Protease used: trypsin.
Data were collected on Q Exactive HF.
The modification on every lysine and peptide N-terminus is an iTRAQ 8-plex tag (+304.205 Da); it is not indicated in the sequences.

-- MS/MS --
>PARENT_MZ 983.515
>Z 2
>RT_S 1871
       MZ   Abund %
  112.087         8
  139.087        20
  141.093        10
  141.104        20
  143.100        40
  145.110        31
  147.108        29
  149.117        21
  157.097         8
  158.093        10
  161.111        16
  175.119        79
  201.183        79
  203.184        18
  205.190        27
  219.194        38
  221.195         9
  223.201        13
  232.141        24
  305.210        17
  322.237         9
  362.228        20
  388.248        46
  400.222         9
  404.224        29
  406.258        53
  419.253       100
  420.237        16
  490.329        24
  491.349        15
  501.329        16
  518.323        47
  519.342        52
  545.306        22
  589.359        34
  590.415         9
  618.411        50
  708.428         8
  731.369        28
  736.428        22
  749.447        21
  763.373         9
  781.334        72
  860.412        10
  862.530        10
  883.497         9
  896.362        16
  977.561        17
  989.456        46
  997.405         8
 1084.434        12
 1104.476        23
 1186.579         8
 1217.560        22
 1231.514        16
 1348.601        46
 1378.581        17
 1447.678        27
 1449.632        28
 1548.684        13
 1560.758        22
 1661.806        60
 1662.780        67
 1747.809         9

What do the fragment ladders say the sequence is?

A precursor at m/z 983.515 with charge 2+ means a neutral mass of 1965.015 Da.

y series read C-terminus first; origin at water plus a proton (19.018):
y1 175.119: +156.101 = R
y? 545.306: +370.187 = residues left unassigned
y? 731.369: +186.063 = perhaps W, or A + D, or E + G (order unknown)
y? 860.412: +129.043 = maybe E
y? 989.456: +129.044 = E
y? 1104.476: +115.020 = D
y? 1217.560: +113.084 = L/I
y? 1348.601: +131.041 = M
y? 1447.678: +99.077 = V
y? 1560.758: +113.080 = L/I
Gap from the last y ion to MH+: 405.26 = T with the terminal +304.21

b series, read from the N-terminus, starting from a proton (1.007):
b1 406.258: +405.251 = T with the terminal +304.21
b2 519.342: +113.084 = L/I
b3 618.411: +99.069 = V
b4 749.447: +131.036 = M
b5 862.530: +113.083 = L/I
b6 977.561: +115.031 = D

Sequence with mass gaps: TLVMLDE<129.043><186.063><370.187>R. Read L as L or I.

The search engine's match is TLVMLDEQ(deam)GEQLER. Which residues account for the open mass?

129.043 = Q(deam) (calculated 129.043)
186.063 = GE (calculated 186.064)
370.187 = QLE (calculated 370.185)
Total: 1965.003 Da calculated, 1965.015 Da from the precursor.

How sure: 98%
Peak labels:
175.119 → y1
406.258 → b1
519.342 → b2
618.411 → b3
1348.601 → y11
989.456 → y8
731.369 → y6
1447.678 → y12
1104.476 → y9
1560.758 → y13
545.306 → y4
1217.560 → y10
749.447 → b4
305.210 → cleaved tag
977.561 → b6
501.329 → b2-18
491.349 → a2
158.093 → y1-17
862.530 → b5
860.412 → y7
590.415 → a3
400.222 → y3-17
112.087 → immonium R-17